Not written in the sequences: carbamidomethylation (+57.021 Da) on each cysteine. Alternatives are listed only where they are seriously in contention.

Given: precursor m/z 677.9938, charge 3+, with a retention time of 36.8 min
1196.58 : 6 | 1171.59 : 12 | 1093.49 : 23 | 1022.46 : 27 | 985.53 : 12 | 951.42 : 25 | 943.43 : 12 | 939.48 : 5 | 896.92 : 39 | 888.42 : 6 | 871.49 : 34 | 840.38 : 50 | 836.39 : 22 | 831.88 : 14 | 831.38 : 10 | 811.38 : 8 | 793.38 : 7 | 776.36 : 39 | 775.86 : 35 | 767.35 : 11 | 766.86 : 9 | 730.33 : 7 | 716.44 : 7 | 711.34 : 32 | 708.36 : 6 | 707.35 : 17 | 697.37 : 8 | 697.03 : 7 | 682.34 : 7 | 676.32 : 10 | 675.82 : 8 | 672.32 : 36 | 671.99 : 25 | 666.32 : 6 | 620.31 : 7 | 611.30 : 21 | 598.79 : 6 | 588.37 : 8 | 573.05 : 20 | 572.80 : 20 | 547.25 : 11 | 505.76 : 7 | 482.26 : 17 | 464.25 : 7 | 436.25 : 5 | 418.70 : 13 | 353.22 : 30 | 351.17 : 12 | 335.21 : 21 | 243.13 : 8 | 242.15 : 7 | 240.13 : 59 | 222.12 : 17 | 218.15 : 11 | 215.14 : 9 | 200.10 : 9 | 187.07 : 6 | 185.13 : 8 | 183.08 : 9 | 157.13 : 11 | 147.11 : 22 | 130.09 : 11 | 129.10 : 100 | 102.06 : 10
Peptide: (pyro)-QKLEEAEKAADESERGMK, high
PTMs: cyclisation to pyroglutamate on the N-terminus
Monoisotopic mass: 2030.9579 Da
Mass error: +0.8 ppm
Matched intensity: 79%
Backbone bonds with an ion: 13 of 17
Measured neutral mass: 2030.960 Da
Stretches of unproven order: Q1-K2, E14-M17
Peak annotations: 102.06 = imm E, 129.10 = y1-H2O, 130.09 = y1-NH3, 147.11 = y1, 187.07 = internal-AD, 215.14 = internal-LE-CO, 222.12 = b2-H2O, 240.13 = b2, 243.13 = internal-LE, 335.21 = b3-H2O, 353.22 = b3, 418.70 = y7 2+, 464.25 = b4-H2O, 482.26 = b4, 505.76 = b9 2+, 547.25 = y10 2+, 598.79 = b11 2+, 611.30 = b5, 620.31 = y5, 671.99 = precursor-H2O 3+, 672.32 = precursor-NH3 3+, 675.82 = y12 2+, 676.32 = y12 2+ isotope, 682.34 = b6, 707.35 = y6, 711.34 = y13 2+, 766.86 = y14-H2O 2+, 767.35 = y14-NH3 2+, 775.86 = y14 2+, 776.36 = y14 2+ isotope, 811.38 = b7, 831.38 = y15-H2O 2+, 831.88 = y15-H2O 2+ isotope, 836.39 = y7, 840.38 = y15 2+, 888.42 = y16-NH3 2+, 896.92 = y16 2+, 939.48 = b8, 943.43 = b17 2+, 951.42 = y8, 1022.46 = y9, 1093.49 = y10, 1196.58 = b11

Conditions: Origin (species): Homo sapiens. Recorded for this sample: run type: fraction series; material: ureter tissue; clinical group: healthy; extract: whole tissue protein extract, OFFGel isoelectric focusing prefractionation, tryptic digest; method: Q Exactive, 120 min reversed-phase gradient, DDA; fraction: OFFGel fraction 2. Fragmented by HCD.